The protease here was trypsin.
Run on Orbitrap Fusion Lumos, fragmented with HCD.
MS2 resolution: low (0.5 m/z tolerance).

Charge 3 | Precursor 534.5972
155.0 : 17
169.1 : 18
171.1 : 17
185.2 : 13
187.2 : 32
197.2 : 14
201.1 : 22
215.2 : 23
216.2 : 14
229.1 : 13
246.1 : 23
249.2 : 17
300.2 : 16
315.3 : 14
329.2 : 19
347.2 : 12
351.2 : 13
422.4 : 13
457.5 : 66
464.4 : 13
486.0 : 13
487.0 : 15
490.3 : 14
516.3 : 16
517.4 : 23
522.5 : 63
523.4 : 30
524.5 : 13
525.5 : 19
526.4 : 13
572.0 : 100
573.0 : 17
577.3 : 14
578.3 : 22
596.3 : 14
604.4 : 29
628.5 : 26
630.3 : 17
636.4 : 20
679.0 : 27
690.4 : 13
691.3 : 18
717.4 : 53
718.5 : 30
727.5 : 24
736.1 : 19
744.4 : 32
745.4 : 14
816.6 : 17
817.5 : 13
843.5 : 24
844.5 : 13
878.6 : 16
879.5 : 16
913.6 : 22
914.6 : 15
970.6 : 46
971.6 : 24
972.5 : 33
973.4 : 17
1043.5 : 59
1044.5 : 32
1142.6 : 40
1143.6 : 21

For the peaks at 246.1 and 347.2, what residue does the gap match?
Gap of 101.1 observed, consistent with residue mass 101.0 for threonine (T).

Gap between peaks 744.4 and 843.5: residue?
The step is 99.1; valine (V) has residue mass 99.1 and matches it.

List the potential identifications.
MNTIVAEVNHNMTK 99%

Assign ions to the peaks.
572.0 -> y10(2+), 522.5 -> y9(2+), 1043.5 -> y9, 1142.6 -> y10, 972.5 -> y8 or b9, 1044.5 -> y9 13C, 744.4 -> y6, 679.0 -> y12(2+), 628.5 -> y11(2+), 843.5 -> y7, 246.1 -> b2, 1143.6 -> y10 13C, 736.1 -> y13(2+), 329.2 -> b3-H2O, 630.3 -> y5 or b6, 487.0 -> b9(2+) or y8(2+), 745.4 -> y6 13C, 844.5 -> y7 13C, 229.1 -> b2-NH3, 422.4 -> y7(2+), 347.2 -> b3

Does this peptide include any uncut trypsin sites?
There are none.

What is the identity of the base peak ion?
The peak at m/z 572.0 is the ion y10(2+), which here means the last 10 residues (VAEVNHNMTK), charge 2+.

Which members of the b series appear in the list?
b2 and b3.